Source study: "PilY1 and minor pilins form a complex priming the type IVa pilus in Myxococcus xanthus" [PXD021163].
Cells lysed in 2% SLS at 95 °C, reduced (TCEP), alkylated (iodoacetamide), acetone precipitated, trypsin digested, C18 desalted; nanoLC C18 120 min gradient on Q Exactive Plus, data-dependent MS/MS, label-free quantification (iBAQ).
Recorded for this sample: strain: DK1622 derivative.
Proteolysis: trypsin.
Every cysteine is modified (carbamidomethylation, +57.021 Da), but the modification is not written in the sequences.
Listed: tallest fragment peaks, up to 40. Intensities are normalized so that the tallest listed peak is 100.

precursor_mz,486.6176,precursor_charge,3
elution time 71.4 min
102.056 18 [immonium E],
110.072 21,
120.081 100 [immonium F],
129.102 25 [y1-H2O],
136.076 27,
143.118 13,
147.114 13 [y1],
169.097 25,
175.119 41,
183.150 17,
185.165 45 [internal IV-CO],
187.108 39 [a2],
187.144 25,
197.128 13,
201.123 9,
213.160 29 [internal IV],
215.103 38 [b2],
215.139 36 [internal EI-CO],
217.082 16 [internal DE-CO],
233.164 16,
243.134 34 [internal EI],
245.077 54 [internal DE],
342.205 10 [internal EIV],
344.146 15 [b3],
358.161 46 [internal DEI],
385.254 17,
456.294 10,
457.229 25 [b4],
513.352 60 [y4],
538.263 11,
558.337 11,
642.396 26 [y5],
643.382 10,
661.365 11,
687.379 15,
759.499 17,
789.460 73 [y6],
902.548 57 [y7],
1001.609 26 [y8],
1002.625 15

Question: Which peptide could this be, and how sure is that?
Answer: VDEIVIFEPLRK, 0.99

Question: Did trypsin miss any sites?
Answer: 1; cleavage was missed after R11.